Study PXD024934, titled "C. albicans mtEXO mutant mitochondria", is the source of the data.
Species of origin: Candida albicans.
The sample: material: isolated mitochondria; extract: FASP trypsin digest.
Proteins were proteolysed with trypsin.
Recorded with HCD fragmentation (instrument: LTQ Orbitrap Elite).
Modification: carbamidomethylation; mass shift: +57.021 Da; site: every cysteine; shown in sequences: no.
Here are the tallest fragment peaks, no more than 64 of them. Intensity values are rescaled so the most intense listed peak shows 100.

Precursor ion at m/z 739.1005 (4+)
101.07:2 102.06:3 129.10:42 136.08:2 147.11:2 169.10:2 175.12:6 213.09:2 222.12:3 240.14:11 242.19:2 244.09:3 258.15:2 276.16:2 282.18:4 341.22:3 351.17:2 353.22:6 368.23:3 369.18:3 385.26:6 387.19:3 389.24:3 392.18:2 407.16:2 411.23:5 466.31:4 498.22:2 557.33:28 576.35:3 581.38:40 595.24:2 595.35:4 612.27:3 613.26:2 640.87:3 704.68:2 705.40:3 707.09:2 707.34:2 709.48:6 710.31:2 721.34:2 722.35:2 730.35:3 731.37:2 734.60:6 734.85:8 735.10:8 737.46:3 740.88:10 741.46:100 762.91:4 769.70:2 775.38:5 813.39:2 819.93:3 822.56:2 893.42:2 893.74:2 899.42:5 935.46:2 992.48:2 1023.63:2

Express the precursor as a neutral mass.
Neutral mass: 2952.373 Da; formula: (m/z − 1.00728) × 4.

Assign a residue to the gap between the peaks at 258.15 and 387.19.
The residue mass of glutamate (E) is 129.04, which matches the gap of 129.04.

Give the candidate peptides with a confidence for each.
{"EKEENPDKDDDNDEEQSNLKPVPLR": 0.99}

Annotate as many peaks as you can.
{"imm Q": 101.07, "a1": 102.06, "y1": 175.12, "b2-H2O": 240.14, "b2": 258.15, "y3-NH3": 368.23, "b3-H2O": 369.18, "y3": 385.26, "b3": 387.19, "b4-H2O": 498.22, "y10^2": 576.35, "y5": 581.38, "b5-H2O": 612.27, "y11^2": 640.87, "y18^3": 704.68, "y12^2": 705.40, "y6": 709.48, "b6-NH3": 710.31, "precursor-H2O^4": 734.60, "precursor-NH3^4": 734.85, "precursor-NH3^4 isotope": 735.10, "y13^2": 762.91, "y20^3": 775.38, "y21^3": 813.39, "y14^2": 819.93, "y7": 822.56, "y23^3": 899.42, "y17^2": 992.48, "y9": 1023.63}

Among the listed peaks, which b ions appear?
b2 and b3.

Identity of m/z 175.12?
Ion: y1. m/z: 175.12. Corresponds to the last residue (R), charge 1+.

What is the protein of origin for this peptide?
Mitochondrial import inner membrane translocase subunit TIM54 (TIM54, P48990), residues 246 to 270.